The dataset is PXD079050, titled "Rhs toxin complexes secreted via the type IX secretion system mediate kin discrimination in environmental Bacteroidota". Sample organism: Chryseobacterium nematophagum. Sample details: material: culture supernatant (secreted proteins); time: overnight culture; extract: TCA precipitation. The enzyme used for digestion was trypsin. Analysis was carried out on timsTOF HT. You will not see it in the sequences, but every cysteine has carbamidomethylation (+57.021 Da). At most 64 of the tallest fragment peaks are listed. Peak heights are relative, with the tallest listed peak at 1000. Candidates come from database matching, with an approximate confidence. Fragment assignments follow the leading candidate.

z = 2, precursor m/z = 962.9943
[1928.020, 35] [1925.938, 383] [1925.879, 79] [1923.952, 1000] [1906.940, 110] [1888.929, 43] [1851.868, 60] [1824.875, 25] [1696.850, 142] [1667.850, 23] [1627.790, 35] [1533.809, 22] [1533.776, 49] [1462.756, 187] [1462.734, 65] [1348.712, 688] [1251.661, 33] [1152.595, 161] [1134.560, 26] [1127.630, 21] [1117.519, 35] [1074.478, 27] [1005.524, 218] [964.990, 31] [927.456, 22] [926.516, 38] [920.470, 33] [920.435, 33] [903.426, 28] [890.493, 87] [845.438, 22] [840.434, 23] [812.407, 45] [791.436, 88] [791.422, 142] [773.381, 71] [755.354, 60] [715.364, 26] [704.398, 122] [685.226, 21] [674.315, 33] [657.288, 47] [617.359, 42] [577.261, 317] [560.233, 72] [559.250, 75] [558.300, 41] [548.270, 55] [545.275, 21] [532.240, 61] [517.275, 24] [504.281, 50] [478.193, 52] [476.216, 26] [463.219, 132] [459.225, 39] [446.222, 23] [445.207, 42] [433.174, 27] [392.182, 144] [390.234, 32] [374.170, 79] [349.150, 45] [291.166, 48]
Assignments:
ion	m/z
y13	1348.712
b5	577.261
y10	1005.524
y14	1462.756
y11	1152.595
b3	392.182
y8	791.422
y16	1696.850
b4	463.219
y7	704.398
y9	890.493
b3-18	374.170
b5-18	559.250
b5-17	560.233
b7	773.381
y5	504.281
y15	1533.776
y3	291.166
b6-17	657.288
internal YAN	349.150
y6	617.359
b4-18	445.207
internal PVFD	459.225
b10-17	1117.519
y12	1251.661
b6	674.315
b8	920.435
y4	390.234
b8-17	903.426
b10	1134.560
y16-17^2+	840.434
Putative peptide: EVYANPVFDVSSINVSGK (confident, 99%)
PTMs: none
Theoretical neutral mass: 1923.9578 Da
Mass error: +8.4 ppm
Explained intensity: 55%
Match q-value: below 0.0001
From protein: S9 family peptidase (D1632_12775, A0A3M7L6X9)
Location: 296-313
Species: Chryseobacterium nematophagum
Precursor neutral mass: 1923.974 Da
Order not shown by the fragments: E1-V2, S16-K18